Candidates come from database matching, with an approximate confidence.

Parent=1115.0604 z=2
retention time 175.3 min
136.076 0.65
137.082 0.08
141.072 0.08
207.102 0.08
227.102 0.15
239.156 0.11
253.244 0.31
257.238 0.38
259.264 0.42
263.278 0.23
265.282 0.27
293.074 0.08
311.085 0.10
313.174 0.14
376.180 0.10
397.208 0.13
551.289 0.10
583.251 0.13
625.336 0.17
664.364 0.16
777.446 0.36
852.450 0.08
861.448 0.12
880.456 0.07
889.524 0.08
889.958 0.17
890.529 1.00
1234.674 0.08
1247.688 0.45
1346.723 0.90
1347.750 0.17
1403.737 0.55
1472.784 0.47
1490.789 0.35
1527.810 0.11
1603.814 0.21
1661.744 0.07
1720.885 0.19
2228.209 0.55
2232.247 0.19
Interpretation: (+304.21)-DMIILPEMVGSMVGVYNG
P(correct): 0.99
Could also be: -
PTMs: a TMTpro tag on the N-terminus
Elemental formula: C92[13C]7H162N20[15N]2O29S3
Monoisotopic mass: 2228.1216 Da
Precursor error: -6.9 ppm
Intensity explained: 55%
Bond coverage: 9 of 17
Order taken from the database: D1-M2, P6-M8, M12-V13, G14-G18
Fragment matches:
551.289: b2
664.364: b3
777.446: b4
890.529: b5
1247.688: b8
1346.723: b9
1403.737: b10
1490.789: b11
1720.885: b13
1472.784: b11-H2O
1603.814: b12-H2O
227.102: internal PE
136.076: immonium Y

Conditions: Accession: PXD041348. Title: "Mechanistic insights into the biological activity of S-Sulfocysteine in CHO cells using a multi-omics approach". This sample is of Cricetulus griseus origin. Sample details: run type: fraction series; strain: CHO-K1 GS; material: cells; extract: tryptic peptides, high pH reversed-phase fraction; fraction: fraction 3. Peptides were produced with trypsin as the protease. The mass spectrometer used for acquisition was timsTOF Pro.